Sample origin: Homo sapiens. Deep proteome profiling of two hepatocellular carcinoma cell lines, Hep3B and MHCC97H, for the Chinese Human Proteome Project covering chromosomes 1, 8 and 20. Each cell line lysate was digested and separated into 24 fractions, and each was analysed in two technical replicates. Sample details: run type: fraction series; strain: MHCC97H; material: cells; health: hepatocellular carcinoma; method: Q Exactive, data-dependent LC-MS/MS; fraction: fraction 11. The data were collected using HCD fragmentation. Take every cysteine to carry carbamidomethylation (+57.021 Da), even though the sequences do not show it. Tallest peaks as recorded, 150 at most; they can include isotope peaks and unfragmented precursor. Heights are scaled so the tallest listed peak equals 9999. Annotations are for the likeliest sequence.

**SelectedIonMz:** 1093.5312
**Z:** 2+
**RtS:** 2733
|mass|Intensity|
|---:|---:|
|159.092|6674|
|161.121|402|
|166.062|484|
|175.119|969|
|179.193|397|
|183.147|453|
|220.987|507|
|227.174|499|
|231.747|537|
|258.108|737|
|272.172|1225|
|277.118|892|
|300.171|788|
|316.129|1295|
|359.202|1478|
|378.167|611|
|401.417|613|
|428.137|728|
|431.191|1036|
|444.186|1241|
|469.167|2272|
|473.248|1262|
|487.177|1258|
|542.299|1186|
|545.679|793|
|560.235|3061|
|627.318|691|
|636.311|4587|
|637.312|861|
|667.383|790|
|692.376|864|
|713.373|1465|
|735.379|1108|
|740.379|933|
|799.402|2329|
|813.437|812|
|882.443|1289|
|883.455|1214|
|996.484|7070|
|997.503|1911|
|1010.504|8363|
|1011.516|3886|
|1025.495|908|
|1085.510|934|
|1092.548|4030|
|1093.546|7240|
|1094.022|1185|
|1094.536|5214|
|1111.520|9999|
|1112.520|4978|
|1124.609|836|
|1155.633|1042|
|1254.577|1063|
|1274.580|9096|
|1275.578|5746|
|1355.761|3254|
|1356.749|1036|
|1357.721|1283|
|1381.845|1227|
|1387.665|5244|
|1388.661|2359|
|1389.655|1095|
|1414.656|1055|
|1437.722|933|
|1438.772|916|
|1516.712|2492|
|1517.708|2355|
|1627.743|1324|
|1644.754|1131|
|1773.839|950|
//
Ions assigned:
y1	175.119
y2	272.172
y3	359.202
y4	473.248
y5	636.311
y6	735.379
y7	882.443
y8	996.484
y9	1111.520
y10	1274.580
y11	1387.665
y12	1516.712
y13	1644.754
b2	227.174
b4	542.299
b6	799.402
y13-NH3	1627.743
internal-EQ	258.108
internal-LW	300.171
internal-WE	316.129
internal-WEQ	444.186
Imm-W	159.092
y5 13C	637.312
y9 13C	1112.520
y10 13C	1275.578
y11 13C	1388.661
y11 13C2	1389.655
y12 13C	1517.708
Hits:
#1 LLWEQELYN(+0.98)NFVYNSPR - probable, 95%
Elemental formula: C102H144N24O30
Monoisotopic mass: 2185.0480 Da
Error: -0.1 ppm
Source protein: Actin nucleation-promoting factor WASL (WASL, O00401)
Species: Homo sapiens